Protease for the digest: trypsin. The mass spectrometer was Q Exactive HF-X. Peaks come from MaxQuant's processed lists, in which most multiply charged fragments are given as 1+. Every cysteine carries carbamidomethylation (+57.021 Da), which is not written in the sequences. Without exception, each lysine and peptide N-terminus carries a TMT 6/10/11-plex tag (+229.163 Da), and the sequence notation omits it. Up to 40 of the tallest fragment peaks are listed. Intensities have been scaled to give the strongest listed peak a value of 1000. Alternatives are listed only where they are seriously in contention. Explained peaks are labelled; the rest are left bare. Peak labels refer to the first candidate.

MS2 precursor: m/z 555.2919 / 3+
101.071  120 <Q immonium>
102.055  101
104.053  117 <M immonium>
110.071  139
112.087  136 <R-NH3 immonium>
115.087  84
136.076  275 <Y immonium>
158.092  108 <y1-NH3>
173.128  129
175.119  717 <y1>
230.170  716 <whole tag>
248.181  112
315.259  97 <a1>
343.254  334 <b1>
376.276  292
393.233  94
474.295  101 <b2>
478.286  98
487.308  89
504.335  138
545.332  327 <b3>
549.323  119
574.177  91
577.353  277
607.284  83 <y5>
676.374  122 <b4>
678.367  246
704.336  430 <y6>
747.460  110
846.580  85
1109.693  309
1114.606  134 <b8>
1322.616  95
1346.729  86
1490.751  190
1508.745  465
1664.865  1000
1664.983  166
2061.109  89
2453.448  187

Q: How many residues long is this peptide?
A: It has 12 residues.

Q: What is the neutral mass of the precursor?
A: First m/z − 1.00728, then × 3: 1662.854 Da.

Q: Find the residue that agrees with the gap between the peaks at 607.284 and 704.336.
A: It works out to 97.052, which fits proline (P) (residue mass 97.053).

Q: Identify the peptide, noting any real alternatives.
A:
#1 LMAMQRPGPYDR: 99%

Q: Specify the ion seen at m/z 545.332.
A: The peak at m/z 545.332 is b3: the first 3 residues (LMA), charge 1+.

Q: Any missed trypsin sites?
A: Count: 0.

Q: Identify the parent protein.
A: Heterogeneous nuclear ribonucleoprotein H (HNRNPH1, P31943), residues 201 to 212 (other genes whose proteins hold it: 1).

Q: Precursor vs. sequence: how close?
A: Referenced to the computed m/z of 555.2918, the error is +0.1 ppm.